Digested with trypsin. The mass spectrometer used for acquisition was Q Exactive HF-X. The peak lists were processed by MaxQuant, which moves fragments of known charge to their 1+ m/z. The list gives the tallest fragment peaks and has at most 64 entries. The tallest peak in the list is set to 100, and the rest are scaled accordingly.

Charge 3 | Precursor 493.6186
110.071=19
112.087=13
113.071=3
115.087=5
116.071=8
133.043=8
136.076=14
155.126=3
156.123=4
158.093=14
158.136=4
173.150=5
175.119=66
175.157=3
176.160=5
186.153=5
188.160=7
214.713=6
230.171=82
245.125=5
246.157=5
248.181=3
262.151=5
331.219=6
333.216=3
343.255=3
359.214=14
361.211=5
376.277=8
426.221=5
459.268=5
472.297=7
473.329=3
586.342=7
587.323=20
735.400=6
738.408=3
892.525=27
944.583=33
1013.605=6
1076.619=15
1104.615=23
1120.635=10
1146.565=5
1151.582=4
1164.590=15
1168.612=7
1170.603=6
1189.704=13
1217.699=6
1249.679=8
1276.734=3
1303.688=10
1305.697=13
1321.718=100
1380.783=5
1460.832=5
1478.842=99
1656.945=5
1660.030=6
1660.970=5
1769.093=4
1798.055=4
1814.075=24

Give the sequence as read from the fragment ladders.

In neutral form, the 3+ precursor at m/z 493.6186 has a mass of 1477.834 Da.

y ions: C-terminus first, starting mass water plus a proton (19.018):
y1 175.119: +156.101 = R
y2 262.151: +87.032 = S
y? 892.525: +630.374 = a gap, not read here
y? 1120.635: +228.110 = possibly D + L/I, or E + V, or M + P
What is left from the last y ion to MH+: 358.21 = E with the terminal +229.16

Stepping through the b ions from the N-terminus, beginning from a proton (1.007):
b1 359.214: +358.207 = E with the terminal +229.16
b2 472.297: +113.083 = L/I
b3 587.323: +115.026 = D
b4 944.583: +357.260 = K(+229.16)
b5 1104.615: +160.032 = C(+57.02)
b6 1217.699: +113.084 = L/I
What is left from the last b ion to MH+ less water: 243.13 = possibly R + S

[TMT6plex]-EIDK[TMT6plex]C[Carbamidomethyl]LSR matches; calculated mass 1477.833 Da. Caveat: nothing in these steps tells L from I.

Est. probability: 0.99
Assignments: 1478.842 (parent), 230.171 (tag ion), 175.119 (y1), 944.583 (b4), 892.525 (y5), 1104.615 (b5), 587.323 (b3), 1076.619 (a5), 359.214 (b1), 158.093 (y1-17), 112.087 (R-17 immonium), 1189.704 (a6), 1120.635 (y7), 133.043 (C(cam) immonium), 472.297 (b2), 331.219 (a1), 1217.699 (b6), 245.125 (y2-17), 262.151 (y2)